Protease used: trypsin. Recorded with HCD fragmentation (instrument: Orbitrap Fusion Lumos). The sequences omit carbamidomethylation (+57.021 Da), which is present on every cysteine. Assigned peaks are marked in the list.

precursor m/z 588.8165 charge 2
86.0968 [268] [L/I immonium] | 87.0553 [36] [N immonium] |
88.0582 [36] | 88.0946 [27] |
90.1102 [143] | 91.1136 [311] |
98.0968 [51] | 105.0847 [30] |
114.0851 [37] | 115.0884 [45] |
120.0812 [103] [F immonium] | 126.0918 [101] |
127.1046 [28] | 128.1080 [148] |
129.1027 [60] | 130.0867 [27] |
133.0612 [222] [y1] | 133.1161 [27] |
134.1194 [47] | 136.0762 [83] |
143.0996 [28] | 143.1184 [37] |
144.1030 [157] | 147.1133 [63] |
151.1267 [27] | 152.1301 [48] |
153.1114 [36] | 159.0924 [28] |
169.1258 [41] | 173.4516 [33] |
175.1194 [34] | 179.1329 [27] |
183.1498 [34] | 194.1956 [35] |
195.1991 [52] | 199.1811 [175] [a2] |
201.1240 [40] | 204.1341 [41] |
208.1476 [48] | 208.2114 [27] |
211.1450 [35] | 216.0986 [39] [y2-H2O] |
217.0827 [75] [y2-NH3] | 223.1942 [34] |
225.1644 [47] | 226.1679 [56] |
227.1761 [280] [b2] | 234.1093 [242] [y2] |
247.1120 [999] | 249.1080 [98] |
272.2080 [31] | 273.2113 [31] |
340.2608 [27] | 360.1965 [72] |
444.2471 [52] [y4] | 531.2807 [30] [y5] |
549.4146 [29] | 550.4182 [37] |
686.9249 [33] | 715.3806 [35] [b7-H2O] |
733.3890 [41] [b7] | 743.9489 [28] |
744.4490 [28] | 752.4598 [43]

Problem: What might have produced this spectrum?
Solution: LLGSFQSPITN
Reliability: very strong
Other candidates: n/a

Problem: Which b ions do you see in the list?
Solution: b2 and b7.

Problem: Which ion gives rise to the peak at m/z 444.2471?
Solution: The signal at m/z 444.2471 is annotated y4: the last 4 residues (PITN), charge 1+.

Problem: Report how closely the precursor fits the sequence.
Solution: A theoretical m/z of 588.8166 puts the error at -0.2 ppm.